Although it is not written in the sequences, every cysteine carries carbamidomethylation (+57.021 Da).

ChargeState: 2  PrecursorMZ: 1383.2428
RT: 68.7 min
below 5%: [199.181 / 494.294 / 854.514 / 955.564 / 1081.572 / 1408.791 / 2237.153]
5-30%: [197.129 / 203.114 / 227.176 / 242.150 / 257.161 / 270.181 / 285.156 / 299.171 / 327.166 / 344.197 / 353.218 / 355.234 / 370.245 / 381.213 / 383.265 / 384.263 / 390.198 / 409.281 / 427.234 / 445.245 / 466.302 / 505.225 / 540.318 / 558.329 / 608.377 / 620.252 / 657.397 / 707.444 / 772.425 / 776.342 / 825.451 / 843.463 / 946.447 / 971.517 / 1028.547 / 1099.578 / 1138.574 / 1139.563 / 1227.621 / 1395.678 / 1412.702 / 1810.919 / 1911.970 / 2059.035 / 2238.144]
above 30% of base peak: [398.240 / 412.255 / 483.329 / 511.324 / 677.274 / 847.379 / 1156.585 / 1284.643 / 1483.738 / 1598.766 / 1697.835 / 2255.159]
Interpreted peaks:
y(3)	390.20
y(4)	505.23
y(5)	620.25
y(6)	677.27
y(7)	776.34
y(8)	847.38
y(9)	946.45
y(11)	1156.59
y(12)	1227.62
y(13)	1284.64
y(14)	1412.70
y(15)	1483.74
y(16)	1598.77
y(17)	1697.84
y(18)	1810.92
y(19)	1911.97
y(20)	2059.04
y(22)	2255.16
b(2)	227.18
b(3)	355.23
b(4)	412.26
b(5)	511.32
b(6)	608.38
b(7)	707.44
b(8)	854.51
b(9)	955.56
y(11)-H2O	1138.57
y(11)-NH3	1139.56
y(14)-NH3	1395.68
y(22)-H2O	2237.15
y(22)-NH3	2238.14
b(5)-NH3	494.29
a(2)	199.18
a(4)	384.26
a(5)	483.33
int VP	197.13
int LQ	242.15
int VAV	270.18
int QGV	285.16
int LQG	299.17
int PVF	344.20
int GVPV	353.22
int LVAV	383.27
int LQGV	398.24
int PVFT	445.25
int PVFTI	558.33
int PVFTIV	657.40
Top hit: ILQGVPVFTIVDAQGAPLVAVGN[Deamidated]DNEK - 0.99
Modifications: deamidation on N23 | Chemical formula: C124H201N31O40 | Error: +2.3 ppm | Matched intensity: 85% | Bonds covered: 22 of 26 | From protein: Slr0924 protein (slr0924, Q55386) | Position in protein: 84-110

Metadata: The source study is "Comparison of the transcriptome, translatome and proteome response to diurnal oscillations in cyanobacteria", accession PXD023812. Sample source (organism): Synechocystis sp. PCC 6803 substr. GT-I. Recorded for this sample: strain: PCC 6803 substrain GT-I; material: cells; medium: BG-11; setting: turbidostat photobioreactor, artificial day-night light regime, 7% CO2. Cleaved with trypsin. Mass spectrometer Q Exactive HF, fragmentation HCD.